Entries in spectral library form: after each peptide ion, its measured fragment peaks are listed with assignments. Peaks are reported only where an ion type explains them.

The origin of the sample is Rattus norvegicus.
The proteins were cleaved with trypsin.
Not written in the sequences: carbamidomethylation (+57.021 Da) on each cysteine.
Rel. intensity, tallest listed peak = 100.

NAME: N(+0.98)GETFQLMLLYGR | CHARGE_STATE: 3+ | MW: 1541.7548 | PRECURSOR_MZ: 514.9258
101.071  21 "immonium Q", 104.053  61 "immonium M", 120.081  52 "immonium F", 136.076  51 "immonium Y"
158.092  20 "y1-NH3", 175.119  41 "y1", 215.114  24 "y2-NH3", 217.137  16 "internal LM-CO"
232.140  22 "y2", 245.132  15 "internal LM", 276.135  11 "internal FQ", 302.099  23 "b3"
378.177  23 "y3-NH3", 385.135  21 "b4-H2O", 395.204  74 "y3", 403.146  22 "b4"
508.288  70 "y4", 550.214  13 "b5", 621.371  100 "y5", 678.271  14 "b6"
752.413  37 "y6", 865.492  16 "y7"
END
Probability: 0.98